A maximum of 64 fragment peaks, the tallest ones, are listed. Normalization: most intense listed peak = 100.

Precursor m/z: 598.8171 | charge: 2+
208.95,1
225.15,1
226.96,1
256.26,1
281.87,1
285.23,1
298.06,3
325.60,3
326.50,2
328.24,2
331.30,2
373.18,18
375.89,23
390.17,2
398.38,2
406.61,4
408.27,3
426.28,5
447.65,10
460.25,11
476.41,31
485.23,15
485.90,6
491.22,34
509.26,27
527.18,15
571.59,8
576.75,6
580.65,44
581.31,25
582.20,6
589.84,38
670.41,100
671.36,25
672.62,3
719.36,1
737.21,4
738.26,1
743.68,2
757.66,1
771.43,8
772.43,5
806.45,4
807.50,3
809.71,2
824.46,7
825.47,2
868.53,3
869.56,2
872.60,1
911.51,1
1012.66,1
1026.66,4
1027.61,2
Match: (ac)-AGGPTTPLSPTR
Match confidence: 85%
Modifications: acetylation on the N-terminus | Calculated mass: 1195.6197 Da | Error: -0.0 ppm | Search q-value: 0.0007 | Protein match: Lamin-B1 (LMNB1, P20700) | Precursor neutral mass: 1195.620 Da
Ions assigned:
mz,ion
670.41,y6
589.84,precursor-18^2
476.41,y9-18^2
509.26,b6-18
671.36,y6 isotope
373.18,y3
527.18,b6
485.23,y9^2
460.25,y4
771.43,y7
824.46,b9
426.28,b5
772.43,y7 isotope
1026.66,y10
806.45,b9-18
408.27,b5-18
807.50,b9-18 isotope
825.47,b9 isotope
1027.61,y10 isotope
719.36,b8-18

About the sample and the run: The sample was prepared from Homo sapiens. Recorded for this sample: strain: MCF-7; material: cells; extract: immunoprecipitate, in-gel trypsin digest. Digestion enzyme: trypsin. Fragment m/z values are accurate only to about 0.5.